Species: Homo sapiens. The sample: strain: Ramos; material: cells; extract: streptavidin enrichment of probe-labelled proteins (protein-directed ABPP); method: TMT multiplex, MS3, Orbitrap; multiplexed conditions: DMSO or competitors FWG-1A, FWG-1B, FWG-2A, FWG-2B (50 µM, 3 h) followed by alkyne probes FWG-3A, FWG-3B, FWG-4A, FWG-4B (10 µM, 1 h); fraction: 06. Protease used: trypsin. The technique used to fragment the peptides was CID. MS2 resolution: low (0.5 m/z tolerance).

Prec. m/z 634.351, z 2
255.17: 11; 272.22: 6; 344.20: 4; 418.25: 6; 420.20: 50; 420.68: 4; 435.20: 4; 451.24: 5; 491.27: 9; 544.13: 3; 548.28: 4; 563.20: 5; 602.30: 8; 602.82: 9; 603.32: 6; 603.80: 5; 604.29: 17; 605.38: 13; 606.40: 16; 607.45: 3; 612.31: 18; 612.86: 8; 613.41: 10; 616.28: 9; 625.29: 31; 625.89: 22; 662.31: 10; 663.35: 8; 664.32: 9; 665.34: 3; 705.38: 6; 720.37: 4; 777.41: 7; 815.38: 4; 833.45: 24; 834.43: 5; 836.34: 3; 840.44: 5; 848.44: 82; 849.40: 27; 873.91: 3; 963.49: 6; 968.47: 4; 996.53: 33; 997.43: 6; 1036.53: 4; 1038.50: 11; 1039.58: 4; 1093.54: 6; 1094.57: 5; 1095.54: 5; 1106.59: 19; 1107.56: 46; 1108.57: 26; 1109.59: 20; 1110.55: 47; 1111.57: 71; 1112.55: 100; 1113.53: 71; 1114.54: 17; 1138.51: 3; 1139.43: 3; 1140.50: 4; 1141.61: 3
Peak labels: 272.22 [y2 +PR], 435.20 [y3 +Y], 563.20 [y4 +Q], 664.32 [y5 +T], 777.41 [y6 +L], 848.44 [y7 +A], 420.20 [b1 +(+304.21)-D], 491.27 [b2 +A], 604.29 [b3 +L], 705.38 [b4 +T], 833.45 [b5 +Q], 996.53 [b6 +Y], 1093.54 [b7 +P], 255.17 [y2-NH3], 418.25 [y3-NH3], 815.38 [b5-H2O], 625.29 [parent-H2O^2+], 665.34 [y5 iso1], 834.43 [b5 iso1], 849.40 [y7 iso1], 997.43 [b6 iso1]
Top hit: (+304.21)-DALTQYPR
ID confidence: 0.99
Modifications: a TMTpro tag on the N-terminus; Backbone bonds with an ion: 7 of 7; Protein's organism: Homo sapiens; Residues the ladder does not order: none